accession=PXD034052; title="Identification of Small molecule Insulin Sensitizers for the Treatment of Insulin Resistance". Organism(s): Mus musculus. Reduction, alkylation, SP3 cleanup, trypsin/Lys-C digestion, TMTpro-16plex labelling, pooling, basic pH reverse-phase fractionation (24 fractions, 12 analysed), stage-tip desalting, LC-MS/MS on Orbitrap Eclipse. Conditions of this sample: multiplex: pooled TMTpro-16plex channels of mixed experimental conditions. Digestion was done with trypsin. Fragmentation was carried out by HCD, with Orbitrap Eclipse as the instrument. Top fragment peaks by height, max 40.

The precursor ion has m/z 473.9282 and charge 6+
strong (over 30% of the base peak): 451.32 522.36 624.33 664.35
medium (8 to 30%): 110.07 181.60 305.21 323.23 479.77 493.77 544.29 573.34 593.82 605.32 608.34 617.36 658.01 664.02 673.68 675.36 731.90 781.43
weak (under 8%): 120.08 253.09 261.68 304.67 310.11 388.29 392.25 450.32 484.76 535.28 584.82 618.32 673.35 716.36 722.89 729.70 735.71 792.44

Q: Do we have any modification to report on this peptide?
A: Yes. Modification entry: a TMTpro tag on the N-terminus and a TMTpro tag on K21.

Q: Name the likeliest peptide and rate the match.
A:
  (tmtpro)-TGISEGHTVYIVHDGFEGLAK(tmtpro) - 0.99

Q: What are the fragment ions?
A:
- y1, 451.32
- y2, 522.36
- y2++, 261.68
- b5, 792.44
- b7++, 493.77
- b8++, 544.29
- b9++, 593.82
- b10++, 675.36
- b11++, 731.90
- b12++, 781.43
- b14+++, 605.32
- b15+++, 624.33
- b16+++, 673.35
- b17+++, 716.36
- b7-H2O++, 484.76
- b8-H2O++, 535.28
- b9-H2O++, 584.82
- b11-H2O++, 722.89
- internal HD, 253.09
- internal HDG, 310.11
- imm H, 110.07
- imm F, 120.08
- whole tag, 305.21
- b16+++ 13C, 673.68

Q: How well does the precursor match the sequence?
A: Expected m/z 473.9274; deviation +1.6 ppm.